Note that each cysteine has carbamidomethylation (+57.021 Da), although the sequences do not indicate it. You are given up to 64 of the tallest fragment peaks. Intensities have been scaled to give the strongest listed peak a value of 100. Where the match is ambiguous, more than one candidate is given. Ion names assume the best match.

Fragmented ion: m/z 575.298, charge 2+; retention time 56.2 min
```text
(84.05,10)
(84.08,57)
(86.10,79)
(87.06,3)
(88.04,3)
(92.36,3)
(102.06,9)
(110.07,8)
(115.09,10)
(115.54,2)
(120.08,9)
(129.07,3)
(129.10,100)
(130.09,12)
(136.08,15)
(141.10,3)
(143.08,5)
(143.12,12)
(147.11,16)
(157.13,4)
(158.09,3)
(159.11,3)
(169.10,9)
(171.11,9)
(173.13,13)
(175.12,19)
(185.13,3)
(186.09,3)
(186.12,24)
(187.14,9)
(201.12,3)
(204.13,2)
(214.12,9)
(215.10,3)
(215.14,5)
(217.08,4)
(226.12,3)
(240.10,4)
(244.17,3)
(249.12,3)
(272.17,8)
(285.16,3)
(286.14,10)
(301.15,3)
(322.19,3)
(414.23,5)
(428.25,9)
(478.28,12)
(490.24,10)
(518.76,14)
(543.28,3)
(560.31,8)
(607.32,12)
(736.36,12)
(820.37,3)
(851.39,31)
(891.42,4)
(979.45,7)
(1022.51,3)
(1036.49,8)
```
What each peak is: 175.12 [y1+], 322.19 [y2+], 478.28 [y4+], 607.32 [y5+], 736.36 [y6+], 851.39 [y7+], 490.24 [y8++], 1036.49 [y9+], 518.76 [y9++], 171.11 [b2+], 414.23 [b4+], 543.28 [b5+], 158.09 [y1-NH3+], 143.12 [a2+], 286.14 [int(EGV)], 301.15 [int(GKD)], 84.05 [immonium E-H2O], 84.08 [immonium K-NH3], 86.10 [immonium L/I], 88.04 [immonium D], 102.06 [immonium E], 120.08 [immonium F]
Best candidate: LGKDEEGVFR
ID confidence: secure
Calculated mass: 1148.5826 Da
Share of listed intensity explained: 50%
Precursor neutral mass: 1148.581 Da
Stretches of unproven order: G7-V8

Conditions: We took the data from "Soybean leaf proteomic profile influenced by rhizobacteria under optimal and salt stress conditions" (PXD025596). The sample is from Glycine max. Recorded for this sample: material: leaf; setting: growth chamber, vermiculite; time: 28 days after planting. Digested with trypsin. Instrument: Q Exactive HF.